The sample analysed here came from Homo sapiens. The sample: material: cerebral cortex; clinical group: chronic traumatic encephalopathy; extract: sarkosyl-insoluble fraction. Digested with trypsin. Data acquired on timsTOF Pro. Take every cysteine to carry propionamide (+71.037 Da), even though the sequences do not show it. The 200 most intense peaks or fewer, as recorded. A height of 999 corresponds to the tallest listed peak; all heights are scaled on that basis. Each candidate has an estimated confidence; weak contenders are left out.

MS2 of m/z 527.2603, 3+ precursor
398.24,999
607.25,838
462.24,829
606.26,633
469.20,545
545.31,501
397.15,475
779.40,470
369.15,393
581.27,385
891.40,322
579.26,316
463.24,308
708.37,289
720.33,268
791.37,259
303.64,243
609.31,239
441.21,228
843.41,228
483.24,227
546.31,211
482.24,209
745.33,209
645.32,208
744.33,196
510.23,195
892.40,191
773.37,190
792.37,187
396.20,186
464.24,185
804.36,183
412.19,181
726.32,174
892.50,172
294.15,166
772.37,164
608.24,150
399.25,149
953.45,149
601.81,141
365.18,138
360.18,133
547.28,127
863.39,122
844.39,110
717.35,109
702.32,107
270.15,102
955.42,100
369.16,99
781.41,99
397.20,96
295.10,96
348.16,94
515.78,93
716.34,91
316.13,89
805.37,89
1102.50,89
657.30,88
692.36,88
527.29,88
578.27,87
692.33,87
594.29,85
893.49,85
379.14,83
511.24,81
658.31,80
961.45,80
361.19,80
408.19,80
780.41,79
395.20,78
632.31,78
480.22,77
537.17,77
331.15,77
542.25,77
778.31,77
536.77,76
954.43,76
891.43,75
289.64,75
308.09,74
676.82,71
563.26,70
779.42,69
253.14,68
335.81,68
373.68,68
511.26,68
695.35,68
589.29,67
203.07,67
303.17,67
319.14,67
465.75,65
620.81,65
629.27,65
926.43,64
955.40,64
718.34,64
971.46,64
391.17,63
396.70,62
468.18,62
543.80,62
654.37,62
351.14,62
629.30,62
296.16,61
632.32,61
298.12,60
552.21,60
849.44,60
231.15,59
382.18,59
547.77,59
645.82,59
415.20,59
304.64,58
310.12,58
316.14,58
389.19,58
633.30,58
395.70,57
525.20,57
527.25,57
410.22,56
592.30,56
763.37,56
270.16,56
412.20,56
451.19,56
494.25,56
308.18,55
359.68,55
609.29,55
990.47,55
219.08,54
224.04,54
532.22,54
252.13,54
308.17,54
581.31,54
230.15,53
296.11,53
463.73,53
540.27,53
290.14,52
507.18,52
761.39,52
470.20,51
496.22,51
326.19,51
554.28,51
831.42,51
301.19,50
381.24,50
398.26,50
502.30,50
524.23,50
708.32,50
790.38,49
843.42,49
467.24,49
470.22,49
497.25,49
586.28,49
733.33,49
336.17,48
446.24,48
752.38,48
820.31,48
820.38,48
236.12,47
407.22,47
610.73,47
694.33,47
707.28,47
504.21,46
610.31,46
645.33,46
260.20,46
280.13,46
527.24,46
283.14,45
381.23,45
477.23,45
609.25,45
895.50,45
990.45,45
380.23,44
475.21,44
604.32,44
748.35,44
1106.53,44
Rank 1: QVSN[Deamidated]GHIAYFPAM[Oxidation]K, 0.90
Elemental formula: C71H106N18O21S
Monoisotopic mass: 1578.7501 Da
Error: +5.7 ppm
Backbone bonds with an ion: 9 of 13
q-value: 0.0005
Source protein: Nck-associated protein 1 (NCKAP1, Q9Y2A7)
Protein positions: 799-812
Precursor neutral mass: 1578.759 Da
Stretches of unproven order: Q1-V2, N4-G5, H6-I7, M13-K14
Fragment assignments:
y2-CH4SO	230.15
y2	294.15
y3-CH4SO	301.19
b6-H2O++	303.64
int GHI	308.17
int N[Deamidated]GH	310.12
int PAM[Oxidation]	316.13
b7-H2O++	360.18
y3	365.18
b8-H2O++	395.70
int SN[Deamidated]GH	397.15
y4-CH4SO	398.24
y4-CH4SO 13C	399.25
b4-H2O	412.19
y4	462.24
y4 13C	463.24
b5-H2O	469.20
b5-H2O 13C	470.20
b9-H2O++	477.23
y9++	547.28
b6-H2O	606.26
b6-NH3	607.25
y5	609.31
y5 13C	610.31
y11++	633.30
y12++	676.82
b13-H2O++	708.32
y6-CH4SO	708.37
y13-H2O++	717.35
b7-NH3	720.33
y6	772.37
b8-H2O	790.38
b8-NH3	791.37
b8-NH3 13C	792.37
y7	843.41
y8-CH4SO	892.50
b9-H2O	953.45
b9-NH3	954.43
b9	971.46